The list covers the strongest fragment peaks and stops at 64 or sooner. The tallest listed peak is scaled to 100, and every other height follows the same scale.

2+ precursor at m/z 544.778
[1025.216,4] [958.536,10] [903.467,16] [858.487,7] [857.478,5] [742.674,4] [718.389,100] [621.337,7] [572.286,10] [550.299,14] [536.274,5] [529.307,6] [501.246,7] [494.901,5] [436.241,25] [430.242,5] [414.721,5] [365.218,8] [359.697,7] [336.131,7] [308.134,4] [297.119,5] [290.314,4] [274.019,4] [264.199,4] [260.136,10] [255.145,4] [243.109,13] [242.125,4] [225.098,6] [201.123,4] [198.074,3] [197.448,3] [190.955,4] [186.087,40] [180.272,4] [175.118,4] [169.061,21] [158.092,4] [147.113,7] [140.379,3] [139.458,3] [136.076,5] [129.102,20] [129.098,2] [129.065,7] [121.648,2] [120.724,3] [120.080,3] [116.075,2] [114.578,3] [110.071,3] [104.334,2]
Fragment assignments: 147.113 y1, 365.218 y3, 550.299 y6, 621.337 y7, 718.389 y8, 359.697 y8++, 903.467 y10, 186.087 b2, 243.109 b3, 129.102 y1-H2O, 201.123 y2-NH3, 169.061 b2-NH3, 225.098 b3-H2O, 158.092 a2, 129.065 internal AG, 501.246 internal PAGGAF, 120.080 immonium F
Hits: {"GQGQPAGGAFAK": "99%"}
PTMs: none
Chemical formula: C47H73N15O15
Explained intensity: 61%
Cleavages seen: 7 of 11
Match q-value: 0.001
Protein match: Hypothetical lipoprotein (Fjoh_0248, A5FND4)
Residues: 47-58
Organism: Flavobacterium johnsoniae
Neutral mass: 1087.541 Da
Residues whose order the peaks leave open: G1-Q2, G7-A9, F10-A11

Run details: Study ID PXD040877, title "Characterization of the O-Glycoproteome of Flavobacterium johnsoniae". The sample is from Flavobacterium johnsoniae UW101. The digestion used trypsin. Instrument: Orbitrap Fusion Lumos.